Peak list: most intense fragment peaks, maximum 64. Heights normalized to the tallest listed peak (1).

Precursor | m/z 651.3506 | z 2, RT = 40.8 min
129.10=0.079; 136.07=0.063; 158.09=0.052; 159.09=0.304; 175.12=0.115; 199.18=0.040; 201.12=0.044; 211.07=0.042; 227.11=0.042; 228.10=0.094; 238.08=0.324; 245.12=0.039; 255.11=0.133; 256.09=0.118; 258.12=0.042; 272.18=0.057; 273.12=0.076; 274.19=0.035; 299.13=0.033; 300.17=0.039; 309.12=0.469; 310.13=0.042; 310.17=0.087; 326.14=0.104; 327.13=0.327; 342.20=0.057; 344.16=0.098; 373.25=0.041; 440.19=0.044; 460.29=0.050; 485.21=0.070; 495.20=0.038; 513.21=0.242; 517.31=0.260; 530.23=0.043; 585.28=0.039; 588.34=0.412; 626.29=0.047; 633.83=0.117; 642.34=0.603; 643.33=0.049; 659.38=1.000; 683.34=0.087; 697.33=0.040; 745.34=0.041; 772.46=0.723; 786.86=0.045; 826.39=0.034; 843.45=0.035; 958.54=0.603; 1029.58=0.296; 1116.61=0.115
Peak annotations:
m/z 175.12: y1
m/z 274.19: y2
m/z 373.25: y3
m/z 460.29: y4
m/z 517.31: y5
m/z 588.34: y6
m/z 659.38: y7
m/z 772.46: y8
m/z 958.54: y9
m/z 1029.58: y10
m/z 1116.61: y11
m/z 273.12: b2
m/z 344.16: b3
m/z 530.23: b4
m/z 255.11: b2-H2O
m/z 256.09: b2-NH3
m/z 326.14: b3-H2O
m/z 327.13: b3-NH3
m/z 513.21: b4-NH3
m/z 626.29: b5-NH3
m/z 697.33: b6-NH3
m/z 158.09: a1
m/z 245.12: a2
m/z 642.34: precursor-H2O 2+
m/z 258.12: internal AW
m/z 272.18: internal WL-CO
m/z 300.17: internal WL
m/z 159.09: immonium W
Possible sequences:
1. (cam)-QSAWLAAGSVVR 55%
Precursor neutral mass: 1300.687 Da

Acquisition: Taxonomy: Caenorhabditis elegans. Peptides were generated by digestion with trypsin. Fragmentation was carried out by HCD, with Orbitrap Exploris 480 as the instrument.